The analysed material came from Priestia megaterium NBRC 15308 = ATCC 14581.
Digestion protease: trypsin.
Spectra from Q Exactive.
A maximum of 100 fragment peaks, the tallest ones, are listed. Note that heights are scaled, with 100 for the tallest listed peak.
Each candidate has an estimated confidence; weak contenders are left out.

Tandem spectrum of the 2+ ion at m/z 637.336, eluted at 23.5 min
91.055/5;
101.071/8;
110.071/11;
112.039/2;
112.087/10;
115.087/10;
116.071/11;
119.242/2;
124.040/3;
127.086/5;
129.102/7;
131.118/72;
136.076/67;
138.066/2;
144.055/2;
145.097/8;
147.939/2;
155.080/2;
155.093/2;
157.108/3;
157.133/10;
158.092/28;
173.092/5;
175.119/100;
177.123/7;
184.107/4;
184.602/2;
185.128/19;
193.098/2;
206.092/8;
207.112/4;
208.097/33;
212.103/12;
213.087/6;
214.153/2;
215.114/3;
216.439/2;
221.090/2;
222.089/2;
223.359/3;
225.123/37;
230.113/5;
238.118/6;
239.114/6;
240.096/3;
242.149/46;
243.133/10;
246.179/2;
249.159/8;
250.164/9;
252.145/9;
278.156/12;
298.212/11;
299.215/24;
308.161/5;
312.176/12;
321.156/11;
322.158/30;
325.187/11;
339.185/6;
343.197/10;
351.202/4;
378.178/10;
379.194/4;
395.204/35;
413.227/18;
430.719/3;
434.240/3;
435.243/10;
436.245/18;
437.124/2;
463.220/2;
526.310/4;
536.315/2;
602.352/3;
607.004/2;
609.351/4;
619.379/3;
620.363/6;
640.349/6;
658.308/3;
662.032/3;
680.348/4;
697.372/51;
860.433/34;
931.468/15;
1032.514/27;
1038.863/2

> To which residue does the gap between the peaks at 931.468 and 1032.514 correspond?
It works out to 101.046, which fits threonine (T) (residue mass 101.048).

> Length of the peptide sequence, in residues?
A total of 11 residues.

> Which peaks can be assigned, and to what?
- 175.119: y1 +R
- 312.176: y2 +H
- 413.227: y3 +T
- 526.310: y4 +L
- 640.349: y5 +N
- 697.372: y6 +G
- 860.433: y7 +Y
- 430.719: y7^2
- 931.468: y8 +A
- 1032.514: y9 +T
- 242.149: b2 +LQ
- 343.197: b3 +T
- 157.108: y1-H2O
- 158.092: y1-NH3
- 680.348: y6-NH3
- 225.123: b2-NH3
- 325.187: b3-H2O
- 214.153: a2
- 145.097: internal TA-CO
- 155.080: internal TA-H2O
- 173.092: internal TA
- 193.098: internal YG-CO
- 212.103: internal QT-H2O
- 221.090: internal YG
- 230.113: internal QT
- 239.114: internal TH
- 101.071: immonium Q
- 110.071: immonium H
- 112.087: immonium R-NH3
- 136.076: immonium Y

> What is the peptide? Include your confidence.
1) LQTAYGNLTHR [0.99]

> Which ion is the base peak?
m/z 175.119 represents y1, namely the last residue (R), charge 1+.